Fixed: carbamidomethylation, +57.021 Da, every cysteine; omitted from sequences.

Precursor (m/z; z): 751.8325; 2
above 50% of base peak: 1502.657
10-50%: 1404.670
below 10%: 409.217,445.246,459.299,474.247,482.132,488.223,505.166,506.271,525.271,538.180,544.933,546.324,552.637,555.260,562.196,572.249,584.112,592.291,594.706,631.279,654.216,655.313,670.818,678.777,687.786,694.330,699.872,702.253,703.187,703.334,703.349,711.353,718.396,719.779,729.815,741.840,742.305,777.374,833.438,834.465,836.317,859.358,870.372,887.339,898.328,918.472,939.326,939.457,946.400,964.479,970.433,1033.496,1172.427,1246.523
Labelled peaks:
  459.299 y4
  546.324 y5
  572.249 b5-H3PO4
  678.777 b12++
  687.786 y12++
  833.438 y8
  859.358 b8-H3PO4
  939.326 b8-H2O
  946.400 b9-H3PO4
  964.479 y9
  1033.496 y10-H3PO4
  1172.427 b10
  1502.657 precursor
Top hit: KENS(ph)MDTASQAIK
Certainty: good, 90%
PTMs: phosphorylation on S4 | Elemental formula: C57H100N17O26PS | Monoisotopic mass: 1501.6484 Da | Share of listed intensity explained: 54% | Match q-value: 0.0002 | From protein: Suppressor of IKBKE 1 (SIKE1, Q9BRV8) | Location: 195-207

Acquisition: Derived from Homo sapiens. Sample conditions: strain: HEK293T; material: cell lysate; extract: TiO2 phosphopeptide enrichment. The peptides come from proteins digested with trypsin.